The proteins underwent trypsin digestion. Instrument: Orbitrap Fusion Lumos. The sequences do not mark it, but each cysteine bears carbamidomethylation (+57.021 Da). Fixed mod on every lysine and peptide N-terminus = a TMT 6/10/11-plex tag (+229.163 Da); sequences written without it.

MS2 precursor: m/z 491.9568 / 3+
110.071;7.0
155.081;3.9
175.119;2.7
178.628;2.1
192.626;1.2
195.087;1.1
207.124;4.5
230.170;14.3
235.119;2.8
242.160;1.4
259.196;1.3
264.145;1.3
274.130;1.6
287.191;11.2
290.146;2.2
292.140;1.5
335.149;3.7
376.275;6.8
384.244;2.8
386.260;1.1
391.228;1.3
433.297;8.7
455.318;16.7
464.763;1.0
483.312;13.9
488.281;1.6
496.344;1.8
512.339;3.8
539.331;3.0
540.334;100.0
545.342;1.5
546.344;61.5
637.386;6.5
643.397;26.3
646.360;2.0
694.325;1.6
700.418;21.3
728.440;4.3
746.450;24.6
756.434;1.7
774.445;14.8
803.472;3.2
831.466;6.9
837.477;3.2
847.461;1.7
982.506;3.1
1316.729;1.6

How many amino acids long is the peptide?
The peptide has 11 residues.

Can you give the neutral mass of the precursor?
Subtract 1.00728 from the m/z and multiply the result by 3: 1472.849 Da.

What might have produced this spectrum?
GPVGPHGPP[Oxidation]GK [high]

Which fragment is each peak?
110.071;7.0 Imm-H
155.081;3.9 int. GP
175.119;2.7 ?
178.628;2.1 ?
192.626;1.2 ?
195.087;1.1 int. HG
207.124;4.5 int. PH-28
230.170;14.3 tag ion
235.119;2.8 int. PH
242.160;1.4 ?
259.196;1.3 a1
264.145;1.3 ?
274.130;1.6 ?
287.191;11.2 b1
290.146;2.2 ?
292.140;1.5 int. GPH
335.149;3.7 ?
376.275;6.8 y1
384.244;2.8 b2
386.260;1.1 ?
391.228;1.3 ?
433.297;8.7 y2
455.318;16.7 a3
464.763;1.0 b8^2
483.312;13.9 b3
488.281;1.6 ?
496.344;1.8 ?
512.339;3.8 a4
539.331;3.0 ?
540.334;100.0 b4
545.342;1.5 ?
546.344;61.5 y3
637.386;6.5 b5
643.397;26.3 y4
646.360;2.0 ?
694.325;1.6 ?
700.418;21.3 y5
728.440;4.3 ?
746.450;24.6 a6
756.434;1.7 b6-18
774.445;14.8 b6
803.472;3.2 a7
831.466;6.9 b7
837.477;3.2 y6
847.461;1.7 ?
982.506;3.1 ?
1316.729;1.6 ?